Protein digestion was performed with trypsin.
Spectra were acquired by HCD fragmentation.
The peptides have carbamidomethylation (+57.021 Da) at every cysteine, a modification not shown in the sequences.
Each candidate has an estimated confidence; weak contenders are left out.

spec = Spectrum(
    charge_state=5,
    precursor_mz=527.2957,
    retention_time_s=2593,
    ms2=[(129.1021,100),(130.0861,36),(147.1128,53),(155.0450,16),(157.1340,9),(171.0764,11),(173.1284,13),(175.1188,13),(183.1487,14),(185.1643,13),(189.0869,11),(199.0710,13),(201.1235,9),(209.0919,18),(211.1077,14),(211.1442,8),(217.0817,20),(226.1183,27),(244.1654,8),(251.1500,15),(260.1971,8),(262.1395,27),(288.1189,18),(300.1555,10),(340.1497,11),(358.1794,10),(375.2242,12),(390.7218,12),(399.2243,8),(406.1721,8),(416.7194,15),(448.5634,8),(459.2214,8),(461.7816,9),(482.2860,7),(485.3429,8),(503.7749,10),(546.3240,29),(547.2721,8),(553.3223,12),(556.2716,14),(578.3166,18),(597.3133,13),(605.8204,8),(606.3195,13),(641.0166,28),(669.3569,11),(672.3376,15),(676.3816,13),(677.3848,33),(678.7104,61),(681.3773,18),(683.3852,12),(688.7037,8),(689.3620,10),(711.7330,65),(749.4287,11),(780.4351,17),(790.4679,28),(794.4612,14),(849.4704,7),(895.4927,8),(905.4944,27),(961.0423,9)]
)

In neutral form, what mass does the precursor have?
(m/z − 1.00728) × 5 = 2631.442 Da.

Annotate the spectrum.
m/z 711.73: y19^3
m/z 678.71: y18^3
m/z 641.02: y17^3
m/z 681.38: y6
m/z 288.12: TDA internal
m/z 794.46: y7
m/z 173.13: a2
m/z 175.12: y1
m/z 553.32: y5
m/z 749.43: y20^3
m/z 300.16: DAI internal
m/z 461.78: y8^2
m/z 201.12: b2
m/z 399.22: DAIV internal
m/z 482.29: y4

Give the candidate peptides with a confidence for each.
VTDAIVLLDREQGGKDKLQAHGIR, probability 99%